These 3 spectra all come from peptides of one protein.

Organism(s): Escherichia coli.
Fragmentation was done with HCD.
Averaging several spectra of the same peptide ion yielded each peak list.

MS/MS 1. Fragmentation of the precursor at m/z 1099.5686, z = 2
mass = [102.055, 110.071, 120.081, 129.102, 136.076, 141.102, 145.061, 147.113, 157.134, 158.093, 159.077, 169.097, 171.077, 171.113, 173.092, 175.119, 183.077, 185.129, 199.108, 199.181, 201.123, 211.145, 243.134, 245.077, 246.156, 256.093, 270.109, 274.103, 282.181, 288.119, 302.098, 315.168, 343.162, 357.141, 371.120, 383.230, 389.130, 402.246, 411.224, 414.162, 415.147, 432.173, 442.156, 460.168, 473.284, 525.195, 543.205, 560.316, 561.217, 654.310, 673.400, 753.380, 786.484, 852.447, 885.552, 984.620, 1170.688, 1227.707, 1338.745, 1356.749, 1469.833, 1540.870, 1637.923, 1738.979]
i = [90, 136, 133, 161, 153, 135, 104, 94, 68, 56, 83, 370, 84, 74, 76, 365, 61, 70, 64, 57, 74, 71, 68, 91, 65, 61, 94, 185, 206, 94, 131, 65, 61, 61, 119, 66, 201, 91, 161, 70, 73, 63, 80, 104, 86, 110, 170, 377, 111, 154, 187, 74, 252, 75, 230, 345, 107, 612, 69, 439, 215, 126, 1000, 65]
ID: SGEDATPALEGADVVLISAGVAR
Probability correct: 99%
Also possible: none close
Assigned peaks: y1 = 175.12, y2 = 246.16, y4 = 402.25, y5 = 473.28, y6 = 560.32, y7 = 673.40, y8 = 786.48, y9 = 885.55, y10 = 984.62, y12 = 1170.69, y13 = 1227.71, y14 = 1356.75, y15 = 1469.83, y16 = 1540.87, y17 = 1637.92, y18 = 1738.98, b2 = 145.06, b3 = 274.10, b4 = 389.13, b5 = 460.17, b6 = 561.22, y1-NH3 = 158.09, y14-H2O = 1338.75, b3-H2O = 256.09, b4-H2O = 371.12, b5-H2O = 442.16, b6-H2O = 543.21, a5 = 432.17, internal-PA-CO = 141.10, internal-AL-CO = 157.13, internal-SA = 159.08, internal-PA = 169.10, internal-VA = 171.11, internal-AT = 173.09, internal-AL = 185.13, internal-TP = 199.11, internal-IS = 201.12, internal-LE = 243.13, internal-ED = 245.08, internal-DAT-H2O = 270.11, internal-PAL = 282.18, internal-DAT = 288.12, internal-GED = 302.10, internal-SAGV = 315.17, internal-GADV = 343.16, internal-TPAL = 383.23, internal-PALE = 411.22, imm(E) = 102.06

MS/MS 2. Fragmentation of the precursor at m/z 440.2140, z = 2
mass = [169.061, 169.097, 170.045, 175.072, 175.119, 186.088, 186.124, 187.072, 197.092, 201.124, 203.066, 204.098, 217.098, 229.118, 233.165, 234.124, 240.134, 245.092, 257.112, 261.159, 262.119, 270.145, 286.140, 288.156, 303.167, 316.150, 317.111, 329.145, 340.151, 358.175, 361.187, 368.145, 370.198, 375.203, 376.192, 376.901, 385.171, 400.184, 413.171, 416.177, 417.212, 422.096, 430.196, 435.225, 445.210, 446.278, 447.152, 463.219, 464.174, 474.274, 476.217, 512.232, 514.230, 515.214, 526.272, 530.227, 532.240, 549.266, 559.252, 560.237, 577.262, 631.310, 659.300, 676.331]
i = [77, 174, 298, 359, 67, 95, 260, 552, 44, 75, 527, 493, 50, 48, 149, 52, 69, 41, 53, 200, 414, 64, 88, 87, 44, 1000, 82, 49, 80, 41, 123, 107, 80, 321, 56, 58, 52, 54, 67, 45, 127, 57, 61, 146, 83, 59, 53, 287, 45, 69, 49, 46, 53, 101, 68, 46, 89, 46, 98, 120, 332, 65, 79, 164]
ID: SDLFNVNA
Probability correct: 99%
Also possible: none close
Assigned peaks: y2 = 204.10, y3 = 303.17, y4 = 417.21, b2 = 203.07, b3 = 316.15, b4 = 463.22, b5 = 577.26, b6 = 676.33, y2-H2O = 186.09, y2-NH3 = 187.07, y3-NH3 = 286.14, y4-NH3 = 400.18, b4-H2O = 445.21, b5-H2O = 559.25, b5-NH3 = 560.24, b6-NH3 = 659.30, a2 = 175.07, a3 = 288.16, a4 = 435.23, a5 = 549.27, internal-DL-CO = 201.12, internal-DL = 229.12, internal-LF-CO = 233.17, internal-FN-CO = 234.12, internal-LF = 261.16, internal-FN = 262.12, internal-FNV = 361.19, internal-LFN = 375.20, internal-DLF = 376.19, internal-LFNV = 474.27

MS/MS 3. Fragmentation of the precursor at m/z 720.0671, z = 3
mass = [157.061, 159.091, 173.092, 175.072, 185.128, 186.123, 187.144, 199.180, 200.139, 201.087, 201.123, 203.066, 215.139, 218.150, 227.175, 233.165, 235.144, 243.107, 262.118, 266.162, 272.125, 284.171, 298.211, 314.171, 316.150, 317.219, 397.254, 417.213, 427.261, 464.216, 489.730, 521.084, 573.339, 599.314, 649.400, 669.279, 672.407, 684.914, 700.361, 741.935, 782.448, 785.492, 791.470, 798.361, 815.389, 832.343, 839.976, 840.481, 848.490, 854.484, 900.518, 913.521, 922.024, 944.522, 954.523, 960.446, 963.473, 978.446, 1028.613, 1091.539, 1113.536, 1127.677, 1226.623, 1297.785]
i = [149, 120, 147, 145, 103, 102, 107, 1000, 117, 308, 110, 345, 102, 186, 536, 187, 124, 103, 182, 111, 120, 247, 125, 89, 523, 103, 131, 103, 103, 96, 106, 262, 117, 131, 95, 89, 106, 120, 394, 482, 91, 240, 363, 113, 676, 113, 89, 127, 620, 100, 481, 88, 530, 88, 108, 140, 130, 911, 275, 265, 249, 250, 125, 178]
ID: SDLFNVNAGIVKN(deam)LVQQVAK
Probability correct: 99%
Also possible: none close
Assigned peaks: y2 = 218.15, y3 = 317.22, y5 = 573.34, y6 = 672.41, y7 = 785.49, y8 = 900.52, y9 = 1028.61, y10 = 1127.68, y12 = 1297.79, y12++ = 649.40, y13++ = 684.91, y14++ = 741.94, y15++ = 791.47, y16++ = 848.49, y17++ = 922.02, b2 = 203.07, b3 = 316.15, y2-H2O = 200.14, y2-NH3 = 201.12, y4-H2O = 427.26, y16-NH3++ = 839.98, y17-NH3++ = 913.52, a2 = 175.07, internal-NAG = 243.11, internal-FN = 262.12, y16-NH3++ iso1 = 840.48

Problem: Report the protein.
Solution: Malate dehydrogenase (mdh, P61889).

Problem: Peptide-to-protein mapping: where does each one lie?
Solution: SGEDATPALEGADVVLISAGVAR (59-81), SDLFNVNA (88-95), SDLFNVNAGIVKNLVQQVAK (88-107).

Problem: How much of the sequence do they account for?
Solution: Of 312 residues, they cover 43 (14%).